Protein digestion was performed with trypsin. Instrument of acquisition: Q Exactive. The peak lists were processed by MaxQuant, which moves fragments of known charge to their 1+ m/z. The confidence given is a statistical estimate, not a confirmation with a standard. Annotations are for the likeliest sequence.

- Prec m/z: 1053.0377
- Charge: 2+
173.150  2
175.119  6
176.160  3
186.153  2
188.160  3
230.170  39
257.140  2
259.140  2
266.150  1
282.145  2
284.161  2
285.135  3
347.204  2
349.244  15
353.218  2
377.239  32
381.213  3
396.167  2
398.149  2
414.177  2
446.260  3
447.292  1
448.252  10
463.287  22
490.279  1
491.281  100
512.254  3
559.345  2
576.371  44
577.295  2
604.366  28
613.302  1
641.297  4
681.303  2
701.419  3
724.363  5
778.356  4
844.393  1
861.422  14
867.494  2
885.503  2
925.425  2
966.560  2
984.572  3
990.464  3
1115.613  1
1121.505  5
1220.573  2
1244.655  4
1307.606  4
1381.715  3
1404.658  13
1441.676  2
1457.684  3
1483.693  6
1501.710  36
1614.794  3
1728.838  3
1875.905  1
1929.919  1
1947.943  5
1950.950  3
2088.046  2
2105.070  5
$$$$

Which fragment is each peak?
175.119: y(1) +R
347.204: y(3) +AT
448.252: y(4) +T
577.295: y(5) +E
724.363: y(6) +F
861.422: y(7) +H
990.464: y(8) +E
1121.505: y(9) +M
1220.573: y(10) +V
1307.606: y(11) +S
1404.658: y(12) +P
1501.710: y(13) +P
1614.794: y(14) +L
1728.838: y(15) +N
377.239: b(1) +(+229.16)-F
491.281: b(2) +N
604.366: b(3) +L
701.419: b(4) +P
885.503: b(6) +PS
984.572: b(7) +V
1115.613: b(8) +M
1244.655: b(9) +E
1381.715: b(10) +H
259.140: y(2)-NH3
844.393: y(7)-NH3
1483.693: y(13)-H2O
867.494: b(6)-H2O
966.560: b(7)-H2O
349.244: a(1)
463.287: a(2)
576.371: a(3)
2105.070: precursor
257.140: HF-CO internal
266.150: PSV-H2O internal
282.145: PPS internal
284.161: PSV internal
285.135: HF internal
381.213: PPSV internal
396.167: EHF-H2O internal
398.149: MEH internal
414.177: EHF internal
512.254: PPSVM internal
641.297: PPSVME internal
681.303: PSVMEH internal
230.170: whole tag

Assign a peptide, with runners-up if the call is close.
(+229.16)-FNLPPSVMEHFETATR
Certainty: 99%

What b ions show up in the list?
b1, b2, b3, b4, b6, b7, b8, b9 and b10.

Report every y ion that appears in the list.
y1, y3, y4, y5, y6, y7, y8, y9, y10, y11, y12, y13, y14 and y15.

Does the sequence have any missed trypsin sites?
No, none.

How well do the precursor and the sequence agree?
Compared with the calculated m/z (1053.0380), the error amounts to -0.3 ppm.